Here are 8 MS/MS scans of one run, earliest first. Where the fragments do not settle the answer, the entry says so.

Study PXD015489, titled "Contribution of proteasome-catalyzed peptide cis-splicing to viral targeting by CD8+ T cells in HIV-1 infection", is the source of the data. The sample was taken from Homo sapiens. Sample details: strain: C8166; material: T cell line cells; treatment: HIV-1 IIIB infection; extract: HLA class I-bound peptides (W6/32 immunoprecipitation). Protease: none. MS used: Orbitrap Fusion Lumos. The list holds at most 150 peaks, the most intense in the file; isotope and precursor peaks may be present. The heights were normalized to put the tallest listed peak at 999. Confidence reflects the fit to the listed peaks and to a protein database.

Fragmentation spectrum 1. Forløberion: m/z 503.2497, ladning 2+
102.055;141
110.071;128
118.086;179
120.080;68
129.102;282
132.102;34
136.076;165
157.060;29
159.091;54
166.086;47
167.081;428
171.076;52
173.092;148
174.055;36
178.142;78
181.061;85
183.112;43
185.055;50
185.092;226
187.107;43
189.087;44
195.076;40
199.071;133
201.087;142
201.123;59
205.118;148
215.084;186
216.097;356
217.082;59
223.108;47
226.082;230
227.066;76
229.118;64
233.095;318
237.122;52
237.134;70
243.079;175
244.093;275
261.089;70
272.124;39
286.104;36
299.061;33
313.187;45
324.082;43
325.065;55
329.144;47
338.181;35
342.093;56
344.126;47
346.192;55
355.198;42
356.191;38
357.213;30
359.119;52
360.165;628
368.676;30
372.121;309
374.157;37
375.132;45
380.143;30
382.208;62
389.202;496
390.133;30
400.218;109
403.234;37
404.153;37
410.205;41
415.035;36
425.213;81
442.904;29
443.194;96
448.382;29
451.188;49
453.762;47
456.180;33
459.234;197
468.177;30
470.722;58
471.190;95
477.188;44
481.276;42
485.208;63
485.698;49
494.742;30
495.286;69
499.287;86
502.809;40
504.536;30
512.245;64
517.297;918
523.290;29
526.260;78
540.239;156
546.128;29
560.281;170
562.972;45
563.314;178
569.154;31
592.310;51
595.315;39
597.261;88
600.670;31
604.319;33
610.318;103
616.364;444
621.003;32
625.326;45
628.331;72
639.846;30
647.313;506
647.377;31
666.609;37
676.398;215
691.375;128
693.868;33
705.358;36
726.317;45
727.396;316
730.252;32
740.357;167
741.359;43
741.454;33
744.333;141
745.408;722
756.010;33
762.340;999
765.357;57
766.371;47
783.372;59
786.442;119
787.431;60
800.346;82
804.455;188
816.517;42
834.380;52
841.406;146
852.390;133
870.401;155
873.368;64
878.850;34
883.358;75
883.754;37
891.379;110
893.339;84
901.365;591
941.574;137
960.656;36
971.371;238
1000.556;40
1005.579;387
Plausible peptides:
* EMEVKPSSV: 99%
Residues whose order the peaks leave open: E1-M2, P6-S7
Explained peaks: 118.086 is y1, 205.118 is y2, 389.202 is y4, 517.297 is y5, 616.364 is y6, 745.408 is y7, 261.089 is b2, 390.133 is b3, 187.107 is y2-H2O, 499.287 is y5-H2O, 727.396 is y7-H2O, 243.079 is b2-H2O, 372.121 is b3-H2O, 471.190 is b4-H2O, 783.372 is b7-H2O, 870.401 is b8-H2O, 102.055 is a1, 233.095 is a2, 272.124 is int. PSS, 313.187 is int. KPS, 357.213 is int. EVK, 400.218 is int. KPSS

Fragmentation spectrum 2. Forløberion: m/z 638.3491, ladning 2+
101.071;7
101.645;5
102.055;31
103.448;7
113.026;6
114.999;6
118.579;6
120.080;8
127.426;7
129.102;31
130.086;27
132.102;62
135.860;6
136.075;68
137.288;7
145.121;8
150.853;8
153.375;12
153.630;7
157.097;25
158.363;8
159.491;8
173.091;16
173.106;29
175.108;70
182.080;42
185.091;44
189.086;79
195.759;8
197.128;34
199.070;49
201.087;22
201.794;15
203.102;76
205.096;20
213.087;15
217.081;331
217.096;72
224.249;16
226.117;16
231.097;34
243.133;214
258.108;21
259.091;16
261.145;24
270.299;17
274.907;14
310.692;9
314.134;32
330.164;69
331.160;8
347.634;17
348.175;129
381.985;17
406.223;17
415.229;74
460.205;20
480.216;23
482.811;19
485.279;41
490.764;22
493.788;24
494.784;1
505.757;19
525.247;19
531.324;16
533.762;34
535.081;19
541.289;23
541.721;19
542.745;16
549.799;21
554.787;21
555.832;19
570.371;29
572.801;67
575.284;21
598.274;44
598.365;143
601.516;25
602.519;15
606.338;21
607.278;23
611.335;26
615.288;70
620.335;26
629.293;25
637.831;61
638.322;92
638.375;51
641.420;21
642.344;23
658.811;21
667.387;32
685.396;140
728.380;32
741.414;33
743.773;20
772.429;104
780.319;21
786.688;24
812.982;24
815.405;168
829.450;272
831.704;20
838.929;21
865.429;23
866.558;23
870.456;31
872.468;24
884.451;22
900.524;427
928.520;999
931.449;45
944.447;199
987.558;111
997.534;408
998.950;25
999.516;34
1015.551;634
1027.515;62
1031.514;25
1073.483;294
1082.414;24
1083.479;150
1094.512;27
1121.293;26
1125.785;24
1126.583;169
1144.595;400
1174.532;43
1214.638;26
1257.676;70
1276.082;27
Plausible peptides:
* LSRQLSSGVSEI: 98%
Residues whose order the peaks leave open: L1-Q4
Explained peaks: 132.102 is y1, 261.145 is y2, 348.175 is y3, 485.279 is b4, 598.365 is b5, 685.396 is b6, 772.429 is b7, 829.450 is b8, 415.229 is b8++, 928.520 is b9, 1015.551 is b10, 1144.595 is b11, 572.801 is b11++, 243.133 is y2-H2O, 330.164 is y3-H2O, 667.387 is b6-H2O, 406.223 is b8-H2O++, 997.534 is b10-H2O, 1126.583 is b11-H2O, 570.371 is a5, 900.524 is a9, 987.558 is a10, 129.102 is int. GV-CO, 157.097 is int. GV, 189.086 is int. SE-CO, 199.070 is int. SE-H2O, 217.081 is int. SE, 331.160 is int. SSGV, 101.071 is Q immonium, 102.055 is E immonium
Probably co-isolated: TTEESLRNYY, charge 2, m/z 638.30; its peaks: 182.080 is y1, 203.102 is b2, 615.288 is y4, 815.405 is y6, 931.449 is b8, 944.447 is y7, 1073.483 is y8, 1094.512 is b9, 1174.532 is y9

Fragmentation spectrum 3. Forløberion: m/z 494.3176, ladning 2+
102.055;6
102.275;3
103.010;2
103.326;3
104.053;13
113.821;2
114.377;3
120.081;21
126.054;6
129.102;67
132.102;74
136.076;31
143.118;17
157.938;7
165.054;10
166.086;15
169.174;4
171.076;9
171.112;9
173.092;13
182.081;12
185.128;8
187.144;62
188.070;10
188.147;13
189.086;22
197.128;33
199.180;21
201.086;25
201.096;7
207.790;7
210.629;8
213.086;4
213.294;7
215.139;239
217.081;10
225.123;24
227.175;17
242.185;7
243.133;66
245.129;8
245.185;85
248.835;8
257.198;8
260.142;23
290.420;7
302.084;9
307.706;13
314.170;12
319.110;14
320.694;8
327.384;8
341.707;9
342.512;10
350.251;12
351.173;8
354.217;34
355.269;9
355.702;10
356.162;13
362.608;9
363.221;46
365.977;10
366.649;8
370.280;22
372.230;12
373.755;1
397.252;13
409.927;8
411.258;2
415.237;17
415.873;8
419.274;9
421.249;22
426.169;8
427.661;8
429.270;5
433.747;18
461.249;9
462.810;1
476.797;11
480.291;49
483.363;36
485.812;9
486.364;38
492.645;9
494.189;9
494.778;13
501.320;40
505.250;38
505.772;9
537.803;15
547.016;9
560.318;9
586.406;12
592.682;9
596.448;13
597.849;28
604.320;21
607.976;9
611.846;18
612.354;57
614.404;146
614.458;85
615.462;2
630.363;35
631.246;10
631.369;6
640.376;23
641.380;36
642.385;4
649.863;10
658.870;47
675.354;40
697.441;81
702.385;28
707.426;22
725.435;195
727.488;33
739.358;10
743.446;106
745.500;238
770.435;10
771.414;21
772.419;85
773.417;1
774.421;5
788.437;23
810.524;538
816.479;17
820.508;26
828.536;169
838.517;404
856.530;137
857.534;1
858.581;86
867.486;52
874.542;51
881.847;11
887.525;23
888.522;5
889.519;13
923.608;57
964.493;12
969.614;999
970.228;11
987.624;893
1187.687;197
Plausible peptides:
* ELMKKIIL: 98%
Residues whose order the peaks leave open: none
Explained peaks: 132.102 is y1, 245.185 is y2, 486.364 is y4, 614.458 is y5, 745.500 is y6, 858.581 is y7, 243.133 is b2, 630.363 is b5, 743.446 is b6, 372.230 is b6++, 856.530 is b7, 227.175 is y2-H2O, 225.123 is b2-H2O, 356.162 is b3-H2O, 612.354 is b5-H2O, 725.435 is b6-H2O, 363.221 is b6-H2O++, 838.517 is b7-H2O, 102.055 is a1, 215.139 is a2, 828.536 is a7, 987.624 is parent, 355.269 is int. KII, 370.280 is int. KKI, 483.363 is int. KKII, 501.320 is int. LMKK, 104.053 is M immonium, 615.462 is y5 isotope, 631.369 is b5 isotope, 857.534 is b7 isotope
Probably co-isolated: AELAVGSRW, charge 2, m/z 494.76; its peaks: 201.086 is b2, 314.170 is b3, 505.250 is y4, 604.320 is y5, 675.354 is y6, 788.437 is y7

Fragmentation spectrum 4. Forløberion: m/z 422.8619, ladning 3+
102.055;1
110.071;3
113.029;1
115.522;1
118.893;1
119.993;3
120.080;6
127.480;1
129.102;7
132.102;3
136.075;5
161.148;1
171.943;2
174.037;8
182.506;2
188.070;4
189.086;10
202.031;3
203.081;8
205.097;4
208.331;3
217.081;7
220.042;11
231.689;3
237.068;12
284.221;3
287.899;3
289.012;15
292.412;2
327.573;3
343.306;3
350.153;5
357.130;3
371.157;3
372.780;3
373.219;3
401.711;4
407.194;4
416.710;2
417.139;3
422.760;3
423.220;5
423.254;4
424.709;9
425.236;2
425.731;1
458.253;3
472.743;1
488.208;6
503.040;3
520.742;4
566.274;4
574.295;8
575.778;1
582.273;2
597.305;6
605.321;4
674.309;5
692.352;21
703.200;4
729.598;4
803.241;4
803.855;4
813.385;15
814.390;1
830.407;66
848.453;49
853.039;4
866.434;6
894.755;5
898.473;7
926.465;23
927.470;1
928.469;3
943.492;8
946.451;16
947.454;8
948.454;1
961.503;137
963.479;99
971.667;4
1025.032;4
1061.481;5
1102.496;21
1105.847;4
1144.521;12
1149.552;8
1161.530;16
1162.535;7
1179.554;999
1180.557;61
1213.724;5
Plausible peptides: no peptide assigned

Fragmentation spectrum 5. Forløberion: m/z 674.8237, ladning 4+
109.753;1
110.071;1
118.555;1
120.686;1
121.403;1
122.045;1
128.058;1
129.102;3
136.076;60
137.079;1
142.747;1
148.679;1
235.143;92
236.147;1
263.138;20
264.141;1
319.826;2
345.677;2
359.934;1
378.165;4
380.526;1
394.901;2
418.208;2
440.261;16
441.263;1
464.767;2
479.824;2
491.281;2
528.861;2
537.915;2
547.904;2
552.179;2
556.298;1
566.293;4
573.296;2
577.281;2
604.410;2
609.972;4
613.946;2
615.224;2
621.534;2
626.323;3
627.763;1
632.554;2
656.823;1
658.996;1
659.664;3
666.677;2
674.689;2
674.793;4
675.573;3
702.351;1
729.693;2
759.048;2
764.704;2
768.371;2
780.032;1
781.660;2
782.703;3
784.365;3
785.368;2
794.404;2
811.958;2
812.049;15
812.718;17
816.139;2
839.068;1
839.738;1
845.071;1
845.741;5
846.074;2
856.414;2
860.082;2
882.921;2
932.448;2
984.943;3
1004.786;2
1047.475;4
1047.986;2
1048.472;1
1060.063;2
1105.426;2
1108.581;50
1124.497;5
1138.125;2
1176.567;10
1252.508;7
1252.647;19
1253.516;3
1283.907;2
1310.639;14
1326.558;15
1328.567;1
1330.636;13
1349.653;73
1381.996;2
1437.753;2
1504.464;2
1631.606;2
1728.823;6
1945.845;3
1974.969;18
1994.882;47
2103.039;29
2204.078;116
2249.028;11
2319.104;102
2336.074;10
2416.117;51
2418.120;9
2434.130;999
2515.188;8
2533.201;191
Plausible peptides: unidentified

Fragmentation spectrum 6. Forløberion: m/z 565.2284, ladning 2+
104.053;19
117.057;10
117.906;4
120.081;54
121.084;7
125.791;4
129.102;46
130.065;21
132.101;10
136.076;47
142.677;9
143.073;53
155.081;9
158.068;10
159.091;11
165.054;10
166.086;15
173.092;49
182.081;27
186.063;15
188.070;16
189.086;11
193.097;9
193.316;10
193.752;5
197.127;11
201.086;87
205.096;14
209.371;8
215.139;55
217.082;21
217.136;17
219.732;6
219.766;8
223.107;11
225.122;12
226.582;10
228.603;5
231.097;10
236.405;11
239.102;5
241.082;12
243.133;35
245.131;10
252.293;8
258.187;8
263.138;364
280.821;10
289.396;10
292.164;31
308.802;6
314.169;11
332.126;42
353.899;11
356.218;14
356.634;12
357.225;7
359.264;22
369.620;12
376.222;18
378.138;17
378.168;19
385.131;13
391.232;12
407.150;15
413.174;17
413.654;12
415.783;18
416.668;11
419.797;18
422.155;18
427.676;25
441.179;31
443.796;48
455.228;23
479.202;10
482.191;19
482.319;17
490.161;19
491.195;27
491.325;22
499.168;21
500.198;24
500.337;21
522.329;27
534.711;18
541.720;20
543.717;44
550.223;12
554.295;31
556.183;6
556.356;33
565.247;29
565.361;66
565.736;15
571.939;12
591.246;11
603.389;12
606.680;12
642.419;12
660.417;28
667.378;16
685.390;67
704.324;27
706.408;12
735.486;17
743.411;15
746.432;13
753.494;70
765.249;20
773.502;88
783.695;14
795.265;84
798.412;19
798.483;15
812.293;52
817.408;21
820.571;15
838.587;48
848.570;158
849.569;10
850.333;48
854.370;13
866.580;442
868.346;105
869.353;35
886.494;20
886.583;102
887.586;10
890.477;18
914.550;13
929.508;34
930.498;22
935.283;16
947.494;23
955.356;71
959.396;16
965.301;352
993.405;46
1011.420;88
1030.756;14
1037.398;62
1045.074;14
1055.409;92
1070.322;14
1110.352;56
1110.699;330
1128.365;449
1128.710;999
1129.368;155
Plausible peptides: no reliable match
Seems to contain ions of: ELLIRKLPF, charge 2, m/z 564.86; its peaks: 166.086 is y1, 243.133 is b2, 263.138 is y2, 356.218 is b3, 376.222 is y3, 660.417 is y5, 753.494 is b6, 773.502 is y6, 866.580 is b7, 886.583 is y7

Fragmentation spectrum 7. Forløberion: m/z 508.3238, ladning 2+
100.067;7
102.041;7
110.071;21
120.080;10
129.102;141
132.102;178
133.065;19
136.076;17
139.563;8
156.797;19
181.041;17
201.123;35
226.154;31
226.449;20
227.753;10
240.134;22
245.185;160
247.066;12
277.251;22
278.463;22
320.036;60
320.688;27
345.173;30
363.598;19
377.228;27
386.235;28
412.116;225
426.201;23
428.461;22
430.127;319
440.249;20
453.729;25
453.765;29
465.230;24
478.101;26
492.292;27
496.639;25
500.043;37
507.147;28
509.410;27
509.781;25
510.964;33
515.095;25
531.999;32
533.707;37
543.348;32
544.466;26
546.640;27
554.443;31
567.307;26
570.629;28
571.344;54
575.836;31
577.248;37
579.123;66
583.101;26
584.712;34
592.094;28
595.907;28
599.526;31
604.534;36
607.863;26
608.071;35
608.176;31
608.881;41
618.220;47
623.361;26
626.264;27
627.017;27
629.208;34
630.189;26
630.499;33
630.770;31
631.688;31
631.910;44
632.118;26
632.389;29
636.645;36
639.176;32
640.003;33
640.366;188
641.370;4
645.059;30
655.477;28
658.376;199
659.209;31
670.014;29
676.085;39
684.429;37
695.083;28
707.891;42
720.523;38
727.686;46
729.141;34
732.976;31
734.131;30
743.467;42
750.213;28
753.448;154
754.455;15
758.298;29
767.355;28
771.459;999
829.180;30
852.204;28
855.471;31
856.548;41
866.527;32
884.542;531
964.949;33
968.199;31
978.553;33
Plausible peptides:
* KESILSLLI: 75%
* KESLLSILI: 10%
I/L variants: identical fragment masses.
Explained peaks, taking the likeliest candidate: 132.102 is y1, 245.185 is y2, 345.173 is b3, 571.344 is b5, 658.376 is b6, 771.459 is b7, 386.235 is b7++, 884.542 is b8, 240.134 is b2-H2O, 440.249 is b4-H2O, 640.366 is b6-H2O, 320.688 is b6-H2O++, 753.448 is b7-H2O, 377.228 is b7-H2O++, 866.527 is b8-H2O, 543.348 is a5, 743.467 is a7, 856.548 is a8, 201.123 is int. SI, 641.370 is b6-H2O isotope, 754.455 is b7-H2O isotope

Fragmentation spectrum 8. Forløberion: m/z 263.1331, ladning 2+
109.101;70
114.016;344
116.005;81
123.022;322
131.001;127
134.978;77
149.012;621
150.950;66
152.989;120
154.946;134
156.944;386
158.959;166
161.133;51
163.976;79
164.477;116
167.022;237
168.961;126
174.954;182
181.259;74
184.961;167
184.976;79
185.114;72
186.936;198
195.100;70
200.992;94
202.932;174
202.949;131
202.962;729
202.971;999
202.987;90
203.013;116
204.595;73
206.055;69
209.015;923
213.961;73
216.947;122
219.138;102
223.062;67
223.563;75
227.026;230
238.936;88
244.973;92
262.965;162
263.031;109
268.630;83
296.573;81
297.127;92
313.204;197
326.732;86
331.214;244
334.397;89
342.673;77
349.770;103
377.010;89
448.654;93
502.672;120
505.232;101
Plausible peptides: unknown